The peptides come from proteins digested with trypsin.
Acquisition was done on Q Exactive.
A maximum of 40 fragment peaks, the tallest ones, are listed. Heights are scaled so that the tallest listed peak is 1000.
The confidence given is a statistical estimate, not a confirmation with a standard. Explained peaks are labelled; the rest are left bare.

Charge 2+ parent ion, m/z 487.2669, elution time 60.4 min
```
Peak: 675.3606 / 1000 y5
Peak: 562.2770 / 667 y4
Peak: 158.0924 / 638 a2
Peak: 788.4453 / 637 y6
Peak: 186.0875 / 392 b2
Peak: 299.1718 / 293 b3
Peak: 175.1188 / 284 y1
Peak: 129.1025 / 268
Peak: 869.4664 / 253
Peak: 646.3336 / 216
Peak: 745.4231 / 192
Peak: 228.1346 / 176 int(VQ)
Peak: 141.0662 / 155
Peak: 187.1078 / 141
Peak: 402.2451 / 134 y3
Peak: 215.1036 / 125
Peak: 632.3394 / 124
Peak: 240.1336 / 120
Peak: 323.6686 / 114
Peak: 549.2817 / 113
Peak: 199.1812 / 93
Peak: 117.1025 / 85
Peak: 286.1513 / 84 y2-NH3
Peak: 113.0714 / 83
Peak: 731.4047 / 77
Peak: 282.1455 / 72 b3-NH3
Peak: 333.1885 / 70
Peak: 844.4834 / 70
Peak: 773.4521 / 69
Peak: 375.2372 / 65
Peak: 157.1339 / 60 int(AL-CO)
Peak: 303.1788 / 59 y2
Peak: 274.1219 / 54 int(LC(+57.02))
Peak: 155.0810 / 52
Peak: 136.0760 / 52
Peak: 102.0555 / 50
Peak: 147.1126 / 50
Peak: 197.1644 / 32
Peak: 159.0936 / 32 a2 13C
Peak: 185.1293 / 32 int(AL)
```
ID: NALLC(+57.02)VQR (almost certain, 99%)
Molecular formula: C40H72N14O12S
Calculated monoisotopic mass: 972.5175 Da
Mass error: +1.8 ppm
Explained intensity: 63%
Bond coverage: 6 of 7
Stretches of unproven order: N1-A2